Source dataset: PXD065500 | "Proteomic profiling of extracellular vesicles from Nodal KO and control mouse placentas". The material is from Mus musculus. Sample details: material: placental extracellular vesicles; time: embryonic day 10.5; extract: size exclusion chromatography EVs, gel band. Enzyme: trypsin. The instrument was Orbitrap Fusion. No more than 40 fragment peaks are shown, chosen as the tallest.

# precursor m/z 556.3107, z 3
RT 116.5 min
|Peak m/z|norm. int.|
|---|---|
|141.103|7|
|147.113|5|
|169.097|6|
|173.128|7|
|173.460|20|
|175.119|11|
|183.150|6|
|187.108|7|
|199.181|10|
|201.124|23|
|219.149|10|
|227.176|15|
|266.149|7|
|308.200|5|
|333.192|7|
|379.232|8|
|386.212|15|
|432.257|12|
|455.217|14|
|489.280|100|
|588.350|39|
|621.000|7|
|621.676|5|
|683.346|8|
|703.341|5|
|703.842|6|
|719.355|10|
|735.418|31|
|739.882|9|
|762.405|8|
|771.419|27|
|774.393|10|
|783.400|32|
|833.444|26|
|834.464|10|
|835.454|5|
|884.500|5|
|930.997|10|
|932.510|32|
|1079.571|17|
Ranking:
  APPLPLEDVFVGVSAR, probability 0.99
Monoisotopic mass: 1665.9090 Da; Precursor error: +0.8 ppm; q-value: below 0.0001; Protein's organism: Mus musculus; Precursor neutral mass: 1665.910 Da; Stretches of unproven order: A1-P2, P5-D8, S14-A15
Peak identities:
| m/z | ion |
|---|---|
| 489.280 | y5 |
| 588.350 | y6 |
| 932.510 | b9 |
| 735.418 | y7 |
| 833.444 | b8 |
| 1079.571 | b10 |
| 455.217 | internal-PLED |
| 432.257 | y4 |
| 175.119 | y1 |
| 379.232 | b4 |
| 333.192 | y3 |
| 141.103 | a2 |
| 187.108 | internal-VS |
| 266.149 | b3 |
| 169.097 | b2 |
| 308.200 | internal-PPL |